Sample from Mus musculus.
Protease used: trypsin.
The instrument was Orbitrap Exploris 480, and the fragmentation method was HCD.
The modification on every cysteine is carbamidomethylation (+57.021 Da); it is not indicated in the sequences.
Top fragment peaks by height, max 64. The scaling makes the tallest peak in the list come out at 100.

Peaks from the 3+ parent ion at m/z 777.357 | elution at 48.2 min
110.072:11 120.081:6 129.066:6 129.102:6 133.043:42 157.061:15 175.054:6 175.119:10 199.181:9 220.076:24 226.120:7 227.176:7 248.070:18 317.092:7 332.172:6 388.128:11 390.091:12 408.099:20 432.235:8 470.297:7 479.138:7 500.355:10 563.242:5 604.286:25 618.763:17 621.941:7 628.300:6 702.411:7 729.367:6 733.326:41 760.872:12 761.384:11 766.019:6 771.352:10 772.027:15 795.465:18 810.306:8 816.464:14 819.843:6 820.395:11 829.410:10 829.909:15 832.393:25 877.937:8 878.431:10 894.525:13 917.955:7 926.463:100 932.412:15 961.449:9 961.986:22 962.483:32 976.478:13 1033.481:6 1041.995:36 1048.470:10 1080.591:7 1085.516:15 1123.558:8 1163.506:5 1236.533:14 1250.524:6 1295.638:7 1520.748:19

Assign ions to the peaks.
175.119 y1 +R, 500.355 y4 +LVI, 702.411 y6 +SD, 816.464 y7 +N, 976.478 y8 +C, 1123.558 y9 +F, 1295.638 y11 +TA, 1520.748 y13 +PQ, 760.872 y13^2+, 829.410 y14^2+ +H, 877.937 y15^2+ +P, 926.463 y16^2+ +P, 961.986 y17^2+ +A, 1041.995 y18^2+ +C, 1085.516 y19^2+ +S, 248.070 b2 +CS, 408.099 b3 +C, 479.138 b4 +A, 810.306 b7 +PPH, 820.395 y14-H2O^2+, 917.955 y16-NH3^2+, 1033.481 y18-NH3^2+, 390.091 b3-H2O, 133.043 a1, 220.076 a2, 771.352 precursor-H2O^3+, 226.120 PQ internal, 332.172 PPH internal, 110.072 imm. H, 120.081 imm. F, 829.909 y14^2+ isotope, 878.431 y15^2+ isotope, 962.483 y17^2+ isotope

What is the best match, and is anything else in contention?
CSCAPPHPQTAFCNSDLVIR
Assignment confidence: 0.99

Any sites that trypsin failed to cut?
No missed cleavages.